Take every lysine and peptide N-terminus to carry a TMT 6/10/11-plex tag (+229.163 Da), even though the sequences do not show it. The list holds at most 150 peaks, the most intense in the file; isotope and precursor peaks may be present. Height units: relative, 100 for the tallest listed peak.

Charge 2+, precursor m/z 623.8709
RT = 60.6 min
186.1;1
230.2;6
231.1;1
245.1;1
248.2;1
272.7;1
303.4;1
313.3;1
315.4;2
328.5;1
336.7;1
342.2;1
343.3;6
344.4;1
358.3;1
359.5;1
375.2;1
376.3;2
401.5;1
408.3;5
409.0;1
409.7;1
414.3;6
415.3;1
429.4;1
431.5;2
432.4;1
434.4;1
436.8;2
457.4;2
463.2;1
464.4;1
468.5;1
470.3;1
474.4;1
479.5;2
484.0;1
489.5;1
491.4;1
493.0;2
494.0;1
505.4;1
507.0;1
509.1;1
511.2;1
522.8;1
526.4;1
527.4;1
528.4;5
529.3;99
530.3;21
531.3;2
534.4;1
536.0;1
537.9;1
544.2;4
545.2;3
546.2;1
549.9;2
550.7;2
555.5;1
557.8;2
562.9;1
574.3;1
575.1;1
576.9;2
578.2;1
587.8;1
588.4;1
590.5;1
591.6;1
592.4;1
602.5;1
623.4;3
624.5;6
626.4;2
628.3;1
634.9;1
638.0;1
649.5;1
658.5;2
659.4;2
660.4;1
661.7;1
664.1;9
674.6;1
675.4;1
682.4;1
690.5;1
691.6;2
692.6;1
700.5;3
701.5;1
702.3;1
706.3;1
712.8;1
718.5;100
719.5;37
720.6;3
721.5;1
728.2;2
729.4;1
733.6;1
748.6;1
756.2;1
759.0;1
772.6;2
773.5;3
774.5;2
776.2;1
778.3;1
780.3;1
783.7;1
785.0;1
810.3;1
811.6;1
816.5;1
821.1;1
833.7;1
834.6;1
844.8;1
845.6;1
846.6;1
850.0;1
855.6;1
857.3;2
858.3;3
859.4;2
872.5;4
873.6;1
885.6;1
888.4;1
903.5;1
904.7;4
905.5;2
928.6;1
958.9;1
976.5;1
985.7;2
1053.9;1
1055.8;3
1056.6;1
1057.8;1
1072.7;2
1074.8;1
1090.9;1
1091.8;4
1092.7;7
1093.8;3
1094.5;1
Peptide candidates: {"IADPFVLSR": "99%"}
Molecular formula: C55[13C]4H96N13[15N]O15
Theoretical neutral mass: 1245.7284 Da
Backbone bonds with an ion: 5 of 8
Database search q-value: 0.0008
Precursor neutral mass: 1245.727 Da
Peak assignments: 718.5 (y6); 529.3 (b3); 719.5 (y6 iso1); 530.3 (b3 iso1); 343.3 (b1); 414.3 (b2); 872.5 (b6); 904.7 (y8); 773.5 (b5); 700.5 (y6-H2O); 905.5 (y8 iso1); 457.4 (y4-NH3); 774.5 (b5 iso1); 873.6 (b6 iso1); 701.5 (y6-H2O iso1); 415.3 (b2 iso1)

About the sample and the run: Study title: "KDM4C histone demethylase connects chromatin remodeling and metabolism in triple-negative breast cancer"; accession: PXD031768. Taxonomy: Homo sapiens. Conditions of this sample: extract: KDM4C chromatin immunoprecipitation (RIME). The protease here was trypsin. How were the spectra acquired? On LTQ Orbitrap Velos, using CID. Fragment m/z values are accurate only to about 0.5.